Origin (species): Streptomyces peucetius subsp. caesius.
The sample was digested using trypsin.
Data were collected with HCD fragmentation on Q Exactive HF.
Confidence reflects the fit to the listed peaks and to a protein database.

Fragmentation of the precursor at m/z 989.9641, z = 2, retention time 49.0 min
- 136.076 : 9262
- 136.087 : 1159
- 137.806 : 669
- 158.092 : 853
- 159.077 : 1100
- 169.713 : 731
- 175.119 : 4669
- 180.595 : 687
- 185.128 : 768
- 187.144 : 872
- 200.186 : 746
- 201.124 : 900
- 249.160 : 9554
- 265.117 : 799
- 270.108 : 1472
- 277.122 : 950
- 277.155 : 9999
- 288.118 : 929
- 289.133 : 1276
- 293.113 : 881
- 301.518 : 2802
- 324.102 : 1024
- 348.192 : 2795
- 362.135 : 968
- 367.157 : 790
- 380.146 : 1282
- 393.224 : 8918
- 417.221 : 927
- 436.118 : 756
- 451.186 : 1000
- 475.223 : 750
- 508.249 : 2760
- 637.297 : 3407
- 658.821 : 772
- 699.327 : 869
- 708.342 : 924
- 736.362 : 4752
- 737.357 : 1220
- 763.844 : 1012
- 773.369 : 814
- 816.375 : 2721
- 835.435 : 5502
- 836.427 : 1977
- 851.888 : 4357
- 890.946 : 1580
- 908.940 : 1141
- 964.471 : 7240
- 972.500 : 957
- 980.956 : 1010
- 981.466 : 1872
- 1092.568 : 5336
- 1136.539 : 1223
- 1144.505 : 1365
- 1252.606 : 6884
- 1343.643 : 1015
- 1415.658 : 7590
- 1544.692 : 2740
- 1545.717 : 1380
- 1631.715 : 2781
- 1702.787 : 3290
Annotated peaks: 175.119 y1 +R | 393.224 y3 +AF | 508.249 y4 +D | 637.297 y5 +E | 736.362 y6 +V | 835.435 y7 +V | 964.471 y8 +E | 1092.568 y9 +K | 1252.606 y10 +C[Carbamidomethyl] | 1415.658 y11 +Y | 708.342 y11++ | 1544.692 y12 +E | 1631.715 y13 +S | 816.375 y13++ | 1702.787 y14 +A | 851.888 y14++ | 277.155 b2 +YL | 348.192 b3 +A | 1144.505 b9 | 158.092 y1-NH3 | 699.327 y11-H2O++ | 763.844 y12-H2O++ | 417.221 b4-H2O | 249.160 a2 | 980.956 precursor-H2O++ | 981.466 precursor-NH3++ | 159.077 int(AS) | 185.128 int(LA) | 265.117 int(EY-CO) | 270.108 int(ASE-H2O) | 288.118 int(ASE) | 289.133 int(C[Carbamidomethyl]K) | 293.113 int(EY) | 324.102 int(YC[Carbamidomethyl]) | 362.135 int(SEY-H2O) | 380.146 int(SEY) | 451.186 int(ASEY) | 136.076 Y immonium
Top candidate: YLASEYC[Carbamidomethyl]KEVVEDAFR
Confidence: very strong
Modifications: carbamidomethylation on C7 | Chemical formula: C88H131N21O29S | Calculated mass: 1977.9142 Da | Matched intensity: 84% | Cleavages seen: 13 of 15 | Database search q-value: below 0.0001 | Protein: Acyl-CoA dehydrogenase family protein (OGH68_31125, A0ABY6IES5) | Location: 337-352 | Organism: Streptomyces peucetius | Residues the ladder does not order: Y1-L2, A14-F15